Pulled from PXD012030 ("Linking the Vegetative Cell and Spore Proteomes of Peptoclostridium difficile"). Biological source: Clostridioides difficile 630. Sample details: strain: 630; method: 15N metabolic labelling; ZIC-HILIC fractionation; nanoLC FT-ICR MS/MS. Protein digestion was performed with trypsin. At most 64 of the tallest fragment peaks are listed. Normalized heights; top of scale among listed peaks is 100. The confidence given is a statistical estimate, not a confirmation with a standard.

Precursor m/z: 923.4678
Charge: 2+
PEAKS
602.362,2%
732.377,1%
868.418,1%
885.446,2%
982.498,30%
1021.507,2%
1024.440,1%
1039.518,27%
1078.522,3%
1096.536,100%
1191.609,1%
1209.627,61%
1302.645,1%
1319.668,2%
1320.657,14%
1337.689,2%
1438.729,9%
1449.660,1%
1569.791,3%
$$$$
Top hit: YIMTQLGGPN[-17.0265]GELAAATR
Chance of being right: 70%
Precursor neutral mass: 1844.921 Da
Ion assignments: y12 at 1096.536 | y13 at 1209.627 | y10 at 982.498 | y11 at 1039.518 | y14-NH3 at 1320.657 | y15 at 1438.729 | y12-H2O at 1078.522 | y16 at 1569.791 | y14-H2O at 1319.668 | y14 at 1337.689 | y9 at 885.446 | y6 at 602.362 | y11-H2O at 1021.507 | y13-H2O at 1191.609 | b6-H2O at 732.377 | y9-NH3 at 868.418